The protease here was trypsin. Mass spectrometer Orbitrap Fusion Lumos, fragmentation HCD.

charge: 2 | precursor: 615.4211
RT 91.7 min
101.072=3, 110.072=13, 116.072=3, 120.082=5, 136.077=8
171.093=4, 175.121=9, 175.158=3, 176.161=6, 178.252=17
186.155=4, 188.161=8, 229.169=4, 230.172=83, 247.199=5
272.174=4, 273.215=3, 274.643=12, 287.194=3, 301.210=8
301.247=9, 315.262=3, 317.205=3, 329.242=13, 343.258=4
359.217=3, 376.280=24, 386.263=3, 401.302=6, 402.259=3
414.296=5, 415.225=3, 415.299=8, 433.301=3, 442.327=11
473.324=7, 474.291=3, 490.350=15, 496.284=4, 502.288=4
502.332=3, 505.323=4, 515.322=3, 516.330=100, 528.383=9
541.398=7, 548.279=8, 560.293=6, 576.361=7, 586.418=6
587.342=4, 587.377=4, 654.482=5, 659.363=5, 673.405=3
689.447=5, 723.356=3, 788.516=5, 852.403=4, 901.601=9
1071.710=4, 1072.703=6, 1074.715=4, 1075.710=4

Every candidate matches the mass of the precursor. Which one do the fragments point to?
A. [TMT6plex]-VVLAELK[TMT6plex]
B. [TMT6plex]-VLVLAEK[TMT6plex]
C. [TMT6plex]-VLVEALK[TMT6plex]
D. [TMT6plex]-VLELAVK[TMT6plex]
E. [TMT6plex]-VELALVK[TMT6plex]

B
Matches among the b and y ions: 5 for A, 10 for B, 7 for C, 5 for D and 3 for E.

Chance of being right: 0.99
Annotated peaks: tag ion 230.172 | a1 301.247 | b1 329.242 | y1 376.280 | b2 442.327 | y2 505.323 | b3 541.398 | y3 576.361 | b4 654.482 | y4 689.447 | y5 788.516 | y6 901.601